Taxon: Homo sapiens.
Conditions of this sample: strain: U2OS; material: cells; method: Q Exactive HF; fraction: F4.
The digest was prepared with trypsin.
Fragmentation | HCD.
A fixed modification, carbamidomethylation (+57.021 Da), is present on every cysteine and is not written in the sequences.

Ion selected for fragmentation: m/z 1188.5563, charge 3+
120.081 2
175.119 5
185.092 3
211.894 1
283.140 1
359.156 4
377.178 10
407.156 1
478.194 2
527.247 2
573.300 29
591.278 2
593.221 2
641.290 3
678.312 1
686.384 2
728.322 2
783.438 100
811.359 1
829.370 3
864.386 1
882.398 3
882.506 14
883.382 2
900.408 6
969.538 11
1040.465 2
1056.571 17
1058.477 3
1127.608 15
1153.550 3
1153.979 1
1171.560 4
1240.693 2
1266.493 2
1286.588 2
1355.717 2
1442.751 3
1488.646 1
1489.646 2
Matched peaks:
175.119 → y1 +R
377.178 → y3 +SD
573.300 → y5 +PV
686.384 → y6 +L
783.438 → y7 +P
882.506 → y8 +V
969.538 → y9 +S
1056.571 → y10 +S
1127.608 → y11 +A
1240.693 → y12 +I
1355.717 → y13 +D
1442.751 → y14 +S
359.156 → b4
527.247 → b6 +PA
641.290 → b7 +N
728.322 → b8 +S
829.370 → b9 +T
900.408 → b10 +A
1058.477 → b12 +GT
1171.560 → b13 +I
1286.588 → b14 +D
1488.646 → b16 +SD
811.359 → b9-H2O
882.398 → b10-H2O
883.382 → b10-NH3
1040.465 → b12-H2O
1153.550 → b13-H2O
185.092 → internal SP
283.140 → internal PAN
407.156 → internal GFSD
120.081 → imm. F
1489.646 → b16 13C
Sequences that fit:
* SSPSPANSTAGTIDSDGWDAGFSDIASSVPLPVSDR (99%)
Calculated mass: 3562.6336 Da | Explained intensity: 95% | Protein match: PHD finger protein 13 (PHF13, Q86YI8) | Residues: 53-88 | Species: Homo sapiens | Observed mass: 3562.647 Da | Order not shown by the fragments: S1-S4, P5-A6, G11-T12, S15-D16, G17-F22, P32-V33, S34-D35